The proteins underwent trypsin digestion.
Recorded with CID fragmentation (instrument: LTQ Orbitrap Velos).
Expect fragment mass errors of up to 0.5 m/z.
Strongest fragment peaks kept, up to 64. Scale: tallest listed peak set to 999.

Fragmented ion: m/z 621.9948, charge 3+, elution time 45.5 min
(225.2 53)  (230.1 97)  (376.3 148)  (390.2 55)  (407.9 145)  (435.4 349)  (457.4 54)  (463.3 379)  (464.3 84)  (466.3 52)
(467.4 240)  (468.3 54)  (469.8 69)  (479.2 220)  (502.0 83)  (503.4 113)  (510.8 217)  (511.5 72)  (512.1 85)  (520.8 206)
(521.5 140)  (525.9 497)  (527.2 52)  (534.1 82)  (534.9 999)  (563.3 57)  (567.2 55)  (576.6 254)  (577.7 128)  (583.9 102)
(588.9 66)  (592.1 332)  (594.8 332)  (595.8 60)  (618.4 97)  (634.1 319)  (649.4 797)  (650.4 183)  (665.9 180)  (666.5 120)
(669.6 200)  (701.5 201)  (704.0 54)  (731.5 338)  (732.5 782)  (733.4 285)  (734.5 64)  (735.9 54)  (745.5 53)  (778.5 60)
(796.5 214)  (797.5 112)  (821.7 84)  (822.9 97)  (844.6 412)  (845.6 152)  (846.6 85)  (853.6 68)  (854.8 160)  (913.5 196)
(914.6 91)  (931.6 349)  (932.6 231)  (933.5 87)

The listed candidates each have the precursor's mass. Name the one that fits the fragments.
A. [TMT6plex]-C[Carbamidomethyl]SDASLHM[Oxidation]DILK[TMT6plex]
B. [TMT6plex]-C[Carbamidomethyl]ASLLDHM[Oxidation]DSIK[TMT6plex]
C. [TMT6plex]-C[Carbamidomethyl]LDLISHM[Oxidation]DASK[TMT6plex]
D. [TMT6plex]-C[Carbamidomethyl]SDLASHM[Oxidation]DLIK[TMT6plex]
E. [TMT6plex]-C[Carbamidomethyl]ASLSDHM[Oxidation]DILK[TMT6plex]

The answer is C.

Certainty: 0.99
Peak assignments: {"376.3": "y1", "390.2": "b1", "457.4": "b6-H2O++", "463.3": "y2", "464.3": "y2 isotope", "466.3": "b6++", "467.4": "y6++", "503.4": "b2", "510.8": "y7++", "525.9": "b7-H2O++", "534.9": "b7++", "618.4": "b3", "649.4": "y4", "650.4": "y4 isotope", "665.9": "b9++", "701.5": "b10++", "731.5": "b4", "735.9": "b11-H2O++", "778.5": "y5-H2O", "796.5": "y5", "797.5": "y5 isotope", "844.6": "b5", "845.6": "b5 isotope", "913.5": "b6-H2O", "914.6": "b6-H2O isotope", "931.6": "b6", "932.6": "b6 isotope"}